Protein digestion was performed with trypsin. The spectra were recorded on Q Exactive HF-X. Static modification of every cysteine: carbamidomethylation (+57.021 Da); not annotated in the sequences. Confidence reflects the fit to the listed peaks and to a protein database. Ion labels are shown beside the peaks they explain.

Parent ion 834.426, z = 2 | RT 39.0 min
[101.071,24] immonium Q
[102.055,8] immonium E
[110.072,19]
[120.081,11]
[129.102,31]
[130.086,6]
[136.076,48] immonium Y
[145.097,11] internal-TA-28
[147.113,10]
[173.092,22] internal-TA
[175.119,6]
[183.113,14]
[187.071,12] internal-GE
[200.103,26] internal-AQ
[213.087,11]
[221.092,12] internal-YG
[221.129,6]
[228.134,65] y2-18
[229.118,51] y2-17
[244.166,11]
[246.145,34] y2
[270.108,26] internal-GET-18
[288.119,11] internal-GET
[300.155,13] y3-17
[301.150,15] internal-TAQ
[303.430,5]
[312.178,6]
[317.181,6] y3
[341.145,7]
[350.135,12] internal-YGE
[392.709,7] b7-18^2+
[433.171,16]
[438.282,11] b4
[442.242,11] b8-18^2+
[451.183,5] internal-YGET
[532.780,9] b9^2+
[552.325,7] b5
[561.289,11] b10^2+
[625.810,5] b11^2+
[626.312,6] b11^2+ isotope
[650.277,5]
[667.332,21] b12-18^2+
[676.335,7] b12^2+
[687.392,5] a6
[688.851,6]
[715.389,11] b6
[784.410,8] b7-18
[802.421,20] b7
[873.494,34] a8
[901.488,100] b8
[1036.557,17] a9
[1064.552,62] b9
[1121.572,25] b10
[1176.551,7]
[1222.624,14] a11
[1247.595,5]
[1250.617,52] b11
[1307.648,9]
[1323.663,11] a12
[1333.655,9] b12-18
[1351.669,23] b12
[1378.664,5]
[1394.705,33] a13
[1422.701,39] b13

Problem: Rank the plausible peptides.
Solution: RPAINYSVYGETAQV (99%)

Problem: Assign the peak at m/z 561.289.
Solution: You are looking at b10^2+ at m/z 561.289, which corresponds to the first 10 residues (RPAINYSVYG), charge 2+.

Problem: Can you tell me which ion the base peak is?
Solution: You are looking at b8 at m/z 901.488, which corresponds to the first 8 residues (RPAINYSV), charge 1+.

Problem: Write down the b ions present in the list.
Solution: b4, b5, b6, b7, b8, b9, b10, b11, b12 and b13.

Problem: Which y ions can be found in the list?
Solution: y2 and y3.